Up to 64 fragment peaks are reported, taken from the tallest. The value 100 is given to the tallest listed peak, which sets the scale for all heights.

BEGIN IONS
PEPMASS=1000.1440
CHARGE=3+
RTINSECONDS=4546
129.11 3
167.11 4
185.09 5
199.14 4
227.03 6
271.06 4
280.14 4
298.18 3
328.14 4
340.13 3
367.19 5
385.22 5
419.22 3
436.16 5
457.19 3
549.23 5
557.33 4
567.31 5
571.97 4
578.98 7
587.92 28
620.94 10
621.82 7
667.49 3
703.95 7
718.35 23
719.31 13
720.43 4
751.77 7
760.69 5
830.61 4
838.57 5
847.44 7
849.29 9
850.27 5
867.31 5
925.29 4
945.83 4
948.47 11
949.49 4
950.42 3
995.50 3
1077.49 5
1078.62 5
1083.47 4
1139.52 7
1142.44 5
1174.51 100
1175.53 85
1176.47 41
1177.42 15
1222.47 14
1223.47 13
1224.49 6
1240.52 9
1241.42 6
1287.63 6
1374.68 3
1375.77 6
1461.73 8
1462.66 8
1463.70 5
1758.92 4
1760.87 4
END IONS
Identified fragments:
  718.35 y6
  847.44 y7
  948.47 y8
  1077.49 y9
  1174.51 y10
  587.92 y10(2+)
  1287.63 y11
  1374.68 y12
  1461.73 y13
  1758.92 y16
  271.06 b2
  867.31 b7
  1139.52 b10
  1240.52 b11
  620.94 b11(2+)
  340.13 b3-H3PO4
  549.23 b4-NH3
  849.29 b7-H2O
  385.22 b7-H3PO4(2+)
  457.19 b9-H3PO4(2+)
  1222.47 b11-H2O
  571.97 b11-H3PO4(2+)
  703.95 b13-H2O(2+)
  129.11 a1
  719.31 y6 isotope
  949.49 y8 isotope
  1175.53 y10 isotope
  1241.42 b11 isotope
  1462.66 y13 isotope
Likeliest peptide: RNS[Phospho]QTSLGSQTPSLSSLPETEPLTTMR, probability 70% or RNSQT[Phospho]SLGSQTPSLSSLPETEPLTTMR, probability 20% or RNSQTS[Phospho]LGSQTPSLSSLPETEPLTTMR, probability 5%
Organism: Xenopus laevis
Precursor neutral mass: 2997.410 Da

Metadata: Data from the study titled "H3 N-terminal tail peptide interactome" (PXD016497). Biological source: Xenopus laevis. Cleavage enzyme: trypsin. Which instrument and fragmentation? Orbitrap Fusion and HCD. Fragments were measured at unit resolution, so match them within 0.5 m/z.